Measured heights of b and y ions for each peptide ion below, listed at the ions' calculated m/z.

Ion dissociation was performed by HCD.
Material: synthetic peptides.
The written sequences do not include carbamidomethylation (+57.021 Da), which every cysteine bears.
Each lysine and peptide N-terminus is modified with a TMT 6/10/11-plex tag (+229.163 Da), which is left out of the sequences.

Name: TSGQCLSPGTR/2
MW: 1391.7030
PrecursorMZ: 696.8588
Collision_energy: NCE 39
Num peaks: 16
175.119 100 y1
259.140 11 y5++
276.167 7 y2
331.218 54 b1
418.250 20 b2
430.241 58 y4
475.271 14 b3
517.273 29 y5
603.330 36 b4
630.357 11 y6
763.361 53 b5
790.388 19 y7
876.445 46 b6
963.477 79 b7
975.468 19 y9
1062.500 46 y10

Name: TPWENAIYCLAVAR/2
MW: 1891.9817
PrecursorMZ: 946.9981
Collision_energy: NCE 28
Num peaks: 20
175.119 11 y1
246.156 4 y2
331.218 100 b1
345.224 3 y3
416.262 3 y4
529.346 1 y5
614.350 3 b3
689.376 4 y6
743.393 9 b4
781.893 23 y13++
852.440 8 y7
857.435 3 b5
928.473 4 b6
965.524 4 y8
1036.561 3 y9
1041.557 5 b7
1150.604 6 y10
1204.620 2 b8
1279.646 2 y11
1562.778 18 y13

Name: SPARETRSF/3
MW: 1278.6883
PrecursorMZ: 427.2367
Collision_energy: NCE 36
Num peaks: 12
166.086 22 y1
253.118 12 y2
317.202 100 b1
321.200 14 b4++
385.722 8 b5++
409.219 14 y3
414.255 4 b2
436.245 13 b6++
482.254 10 y8++
485.292 29 b3
510.267 35 y4
639.310 26 y5

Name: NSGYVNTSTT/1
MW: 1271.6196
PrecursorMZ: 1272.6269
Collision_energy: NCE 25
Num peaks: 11
344.213 23 b1
431.245 21 b2
488.267 15 b3
523.236 2 y5
651.330 65 b4
750.398 100 b5
864.441 59 b6
929.421 4 y9
965.489 54 b7
1052.521 39 b8
1153.569 49 b9